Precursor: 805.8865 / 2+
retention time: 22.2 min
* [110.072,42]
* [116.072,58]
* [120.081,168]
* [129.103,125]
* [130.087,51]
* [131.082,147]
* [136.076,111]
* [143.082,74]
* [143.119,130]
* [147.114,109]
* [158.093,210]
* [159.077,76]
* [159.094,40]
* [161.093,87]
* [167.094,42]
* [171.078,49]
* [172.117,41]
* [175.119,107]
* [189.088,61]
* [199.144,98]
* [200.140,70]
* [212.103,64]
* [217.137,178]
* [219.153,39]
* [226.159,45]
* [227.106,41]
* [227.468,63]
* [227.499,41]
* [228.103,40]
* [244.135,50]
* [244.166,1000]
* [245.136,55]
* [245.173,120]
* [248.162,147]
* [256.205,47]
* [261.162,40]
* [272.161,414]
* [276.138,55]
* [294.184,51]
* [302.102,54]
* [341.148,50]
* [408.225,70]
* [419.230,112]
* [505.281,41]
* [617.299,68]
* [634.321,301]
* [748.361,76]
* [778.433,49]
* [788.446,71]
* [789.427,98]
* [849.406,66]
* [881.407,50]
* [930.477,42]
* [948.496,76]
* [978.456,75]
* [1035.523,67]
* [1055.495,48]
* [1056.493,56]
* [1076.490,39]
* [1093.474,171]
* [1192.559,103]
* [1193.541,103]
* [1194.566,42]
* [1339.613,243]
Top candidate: (cam)-TIFVDETNPENFK
Estimated confidence: moderate
Observed mass: 1609.758 Da
What each peak is: 147.114 y1, 294.184 y2, 408.225 y3, 634.321 y5, 748.361 y6, 849.406 y7, 978.456 y8, 1093.474 y9, 1192.559 y10, 1339.613 y11, 159.077 b1, 272.161 b2, 419.230 b3, 129.103 y1-H2O, 130.087 y1-NH3, 617.299 y5-NH3, 1056.493 b9-H2O, 131.082 a1, 244.166 a2, 212.103 int. NP, 261.162 int. IF, 341.148 int. NPE, 120.081 imm F

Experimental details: Proteins were cut into peptides with trypsin. Spectra were acquired by HCD fragmentation; the instrument was Q Exactive HF.